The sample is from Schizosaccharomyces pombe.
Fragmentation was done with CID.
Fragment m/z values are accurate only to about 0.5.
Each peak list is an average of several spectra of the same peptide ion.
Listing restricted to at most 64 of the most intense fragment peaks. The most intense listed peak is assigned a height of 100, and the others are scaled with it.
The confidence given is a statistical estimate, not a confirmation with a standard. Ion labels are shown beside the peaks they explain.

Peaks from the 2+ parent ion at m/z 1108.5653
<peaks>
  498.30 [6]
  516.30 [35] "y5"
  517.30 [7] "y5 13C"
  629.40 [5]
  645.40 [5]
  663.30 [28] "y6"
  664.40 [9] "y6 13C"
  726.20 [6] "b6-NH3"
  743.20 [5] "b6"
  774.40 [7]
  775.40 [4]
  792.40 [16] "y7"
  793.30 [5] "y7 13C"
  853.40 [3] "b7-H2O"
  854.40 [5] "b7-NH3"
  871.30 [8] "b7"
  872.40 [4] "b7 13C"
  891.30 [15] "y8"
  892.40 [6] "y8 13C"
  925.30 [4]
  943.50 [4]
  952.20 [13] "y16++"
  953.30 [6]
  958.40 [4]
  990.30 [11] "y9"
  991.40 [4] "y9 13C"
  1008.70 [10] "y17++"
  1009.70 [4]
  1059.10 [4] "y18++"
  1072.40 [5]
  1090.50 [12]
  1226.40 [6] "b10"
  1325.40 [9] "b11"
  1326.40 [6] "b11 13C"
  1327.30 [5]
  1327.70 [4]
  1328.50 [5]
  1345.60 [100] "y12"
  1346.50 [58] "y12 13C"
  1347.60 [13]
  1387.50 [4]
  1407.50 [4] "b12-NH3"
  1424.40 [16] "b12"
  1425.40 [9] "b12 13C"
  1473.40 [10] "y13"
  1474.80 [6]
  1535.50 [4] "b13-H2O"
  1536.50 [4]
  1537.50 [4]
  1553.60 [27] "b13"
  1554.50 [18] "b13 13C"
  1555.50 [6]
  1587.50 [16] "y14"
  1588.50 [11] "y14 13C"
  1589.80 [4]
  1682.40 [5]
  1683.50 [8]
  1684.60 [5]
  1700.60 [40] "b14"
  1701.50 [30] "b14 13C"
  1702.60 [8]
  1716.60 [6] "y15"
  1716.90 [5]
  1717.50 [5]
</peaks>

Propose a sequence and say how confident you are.
VTLWENKPEEVVEFPSQGK
Est. probability: 0.99
Runners-up: none